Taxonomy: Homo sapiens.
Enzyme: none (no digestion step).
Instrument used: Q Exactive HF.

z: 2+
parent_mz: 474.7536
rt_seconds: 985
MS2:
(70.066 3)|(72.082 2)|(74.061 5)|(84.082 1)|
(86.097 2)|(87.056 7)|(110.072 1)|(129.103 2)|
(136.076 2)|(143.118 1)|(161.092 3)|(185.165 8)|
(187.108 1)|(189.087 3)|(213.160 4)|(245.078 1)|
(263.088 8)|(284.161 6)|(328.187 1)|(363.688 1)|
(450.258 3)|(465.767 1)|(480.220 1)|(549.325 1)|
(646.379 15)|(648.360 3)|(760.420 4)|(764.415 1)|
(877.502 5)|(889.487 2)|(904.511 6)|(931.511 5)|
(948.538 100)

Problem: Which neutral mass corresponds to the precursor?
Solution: The calculation (m/z − 1.00728) × 2 returns 947.493 Da.

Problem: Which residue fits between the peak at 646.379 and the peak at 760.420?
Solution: Delta = 114.041; match: asparagine (N) (residue mass 114.043).

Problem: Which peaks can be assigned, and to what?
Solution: 450.258 y(4), 549.325 y(5) +V, 646.379 y(6) +P, 760.420 y(7) +N, 189.087 b(2) +TS, 129.103 y(1)-H2O, 74.061 a(1), 161.092 a(2), 70.066 P immonium, 72.082 V immonium, 84.082 K-NH3 immonium, 87.056 N immonium

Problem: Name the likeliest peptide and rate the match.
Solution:
  TSNPVTTTK, confident, 99%

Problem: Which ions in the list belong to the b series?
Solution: b2.